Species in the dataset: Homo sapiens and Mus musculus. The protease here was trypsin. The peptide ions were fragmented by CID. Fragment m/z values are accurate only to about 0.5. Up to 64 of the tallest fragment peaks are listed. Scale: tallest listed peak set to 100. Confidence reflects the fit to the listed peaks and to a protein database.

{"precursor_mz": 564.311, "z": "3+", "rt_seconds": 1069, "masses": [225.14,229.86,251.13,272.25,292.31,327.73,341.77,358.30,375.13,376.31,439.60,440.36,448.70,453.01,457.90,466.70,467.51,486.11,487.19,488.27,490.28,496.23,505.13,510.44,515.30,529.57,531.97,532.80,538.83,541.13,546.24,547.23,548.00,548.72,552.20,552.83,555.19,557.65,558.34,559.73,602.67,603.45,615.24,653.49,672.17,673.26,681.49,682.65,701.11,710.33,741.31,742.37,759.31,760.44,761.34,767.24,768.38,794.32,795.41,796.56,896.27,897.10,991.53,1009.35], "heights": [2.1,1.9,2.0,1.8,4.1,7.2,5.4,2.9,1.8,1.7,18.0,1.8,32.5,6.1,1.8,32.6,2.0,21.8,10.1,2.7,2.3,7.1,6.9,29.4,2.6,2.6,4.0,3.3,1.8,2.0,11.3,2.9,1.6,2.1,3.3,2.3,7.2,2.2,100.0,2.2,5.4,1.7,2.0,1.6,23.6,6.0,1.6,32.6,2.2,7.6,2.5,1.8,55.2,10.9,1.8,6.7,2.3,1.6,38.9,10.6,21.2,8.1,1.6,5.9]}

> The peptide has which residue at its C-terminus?
Arginine (R).

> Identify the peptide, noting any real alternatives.
[TMT6plex]-QQPVIHSGQTNPR
Estimated probability: 0.99

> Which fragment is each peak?
- precursor-H2O+++, 558.34
- y7, 759.31
- b5, 795.41
- b6++, 466.70
- y8++, 448.70
- b7++, 510.44
- y6, 672.17
- b2, 486.11
- y8, 896.27
- y10-NH3++ or y10-H2O++, 546.24
- y7 M+1, 760.44
- b5 M+1, 796.56
- y8 M+1, 897.10
- b11++, 710.33
- y9++, 505.13
- y6 M+1, 673.26
- y9, 1009.35
- b1, 358.30
- y5, 615.24

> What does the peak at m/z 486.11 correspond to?
m/z 486.11 is assigned as b2, that is, the first 2 residues (QQ), charge 1+.

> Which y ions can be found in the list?
y5, y6, y7, y8 and y9.